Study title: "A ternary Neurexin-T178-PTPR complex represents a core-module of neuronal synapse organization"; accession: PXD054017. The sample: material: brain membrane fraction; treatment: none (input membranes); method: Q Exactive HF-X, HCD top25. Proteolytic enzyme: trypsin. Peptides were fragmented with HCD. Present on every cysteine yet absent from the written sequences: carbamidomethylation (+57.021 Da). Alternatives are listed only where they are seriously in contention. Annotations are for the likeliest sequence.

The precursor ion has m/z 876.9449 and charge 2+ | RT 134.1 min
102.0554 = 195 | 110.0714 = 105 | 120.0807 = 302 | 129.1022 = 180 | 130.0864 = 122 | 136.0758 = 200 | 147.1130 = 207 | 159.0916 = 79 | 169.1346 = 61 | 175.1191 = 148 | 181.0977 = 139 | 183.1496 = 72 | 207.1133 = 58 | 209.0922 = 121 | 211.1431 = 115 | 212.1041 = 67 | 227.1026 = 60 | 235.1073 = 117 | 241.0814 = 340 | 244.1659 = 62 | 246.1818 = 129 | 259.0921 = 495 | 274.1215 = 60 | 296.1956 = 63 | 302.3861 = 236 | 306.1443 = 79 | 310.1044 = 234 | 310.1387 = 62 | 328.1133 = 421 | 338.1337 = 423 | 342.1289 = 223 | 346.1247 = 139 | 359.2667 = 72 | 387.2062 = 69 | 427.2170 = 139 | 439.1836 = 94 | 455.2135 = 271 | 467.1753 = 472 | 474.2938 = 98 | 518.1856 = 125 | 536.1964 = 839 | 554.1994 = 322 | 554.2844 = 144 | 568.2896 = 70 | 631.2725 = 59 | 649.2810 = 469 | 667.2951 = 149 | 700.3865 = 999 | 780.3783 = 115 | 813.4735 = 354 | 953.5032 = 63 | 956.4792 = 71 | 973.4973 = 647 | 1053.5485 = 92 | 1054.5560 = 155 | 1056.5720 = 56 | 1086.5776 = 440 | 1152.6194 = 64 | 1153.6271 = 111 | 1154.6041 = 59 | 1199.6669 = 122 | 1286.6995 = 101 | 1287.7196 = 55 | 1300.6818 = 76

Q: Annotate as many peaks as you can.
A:
y(1)+ +K: 147.1130
y(2)+ +V: 246.1818
y(3)+ +I: 359.2667
y(4)+ +D: 474.2938
y(6)+ +PE: 700.3865
y(7)+ +L: 813.4735
y(8)+ +C: 973.4973
y(9)+ +L: 1086.5776
y(10)+ +L: 1199.6669
y(11)+ +S: 1286.6995
b(2)+ +[Gln->pyro-Glu]-QP: 209.0922
b(3)+ +E: 338.1337
b(4)+ +E: 467.1753
b(5)+ +S: 554.1994
b(6)+ +L: 667.2951
b(7)+ +L: 780.3783
y(1)-H2O+: 129.1022
y(1)-NH3+: 130.0864
y(8)-NH3+: 956.4792
b(5)-H2O+: 536.1964
b(6)-H2O+: 649.2810
a(2)+: 181.0977
a(3)+: 310.1387
a(4)+: 439.1836
internal LP-CO: 183.1496
internal LP: 211.1431
internal PE: 227.1026
internal EE-H2O: 241.0814
internal EE: 259.0921
internal LC: 274.1215
internal EES-H2O: 328.1133
internal PED: 342.1289
internal EES: 346.1247
internal LLC: 387.2062
internal LPED: 455.2135
internal PEDIV: 554.2844
immonium E: 102.0554
y(11)+ isotope: 1287.7196

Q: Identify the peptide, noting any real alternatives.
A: [Gln->pyro-Glu]-QPEESLLCLPEDIVK
Confidence in the match: 0.90
Competing matches: nothing close

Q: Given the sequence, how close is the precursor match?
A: Theoretical m/z = 876.9399, thus error = +5.8 ppm.

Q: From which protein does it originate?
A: Adenylate cyclase type 8 (Adcy8, P97490, Mus musculus), residues 587 to 601.